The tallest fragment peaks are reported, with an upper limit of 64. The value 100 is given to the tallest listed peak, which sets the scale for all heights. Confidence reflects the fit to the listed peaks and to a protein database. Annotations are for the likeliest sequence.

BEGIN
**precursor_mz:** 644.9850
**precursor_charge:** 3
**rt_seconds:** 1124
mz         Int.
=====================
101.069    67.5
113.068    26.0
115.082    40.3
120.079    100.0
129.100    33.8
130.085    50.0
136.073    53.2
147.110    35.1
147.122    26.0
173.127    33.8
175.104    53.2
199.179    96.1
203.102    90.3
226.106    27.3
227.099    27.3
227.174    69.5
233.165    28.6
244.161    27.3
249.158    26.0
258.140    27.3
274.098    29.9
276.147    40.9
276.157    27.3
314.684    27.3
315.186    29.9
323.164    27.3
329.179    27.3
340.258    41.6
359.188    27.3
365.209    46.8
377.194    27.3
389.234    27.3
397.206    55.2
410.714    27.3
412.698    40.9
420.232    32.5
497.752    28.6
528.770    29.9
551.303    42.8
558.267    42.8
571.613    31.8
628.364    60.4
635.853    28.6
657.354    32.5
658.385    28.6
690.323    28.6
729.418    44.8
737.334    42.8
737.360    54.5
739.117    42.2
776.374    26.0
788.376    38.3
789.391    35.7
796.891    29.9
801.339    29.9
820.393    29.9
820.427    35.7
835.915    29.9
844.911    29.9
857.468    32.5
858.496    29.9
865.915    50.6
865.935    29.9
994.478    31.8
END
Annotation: 147.110: y(1), 657.354: y(5), 329.179: y(5)++, 820.427: y(6), 410.714: y(6)++, 994.478: y(8), 497.752: y(8)++, 865.915: y(15)++, 203.102: b(2), 397.206: b(4), 130.085: y(1)-NH3, 175.104: a(2), 101.069: imm. Q, 120.079: imm. F, 136.073: imm. Y
Best match: TTPPQLDADSSYFLYSK
Confidence: about even, 60%
Observed mass: 1931.933 Da

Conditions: enzyme=trypsin. Fragmented by HCD.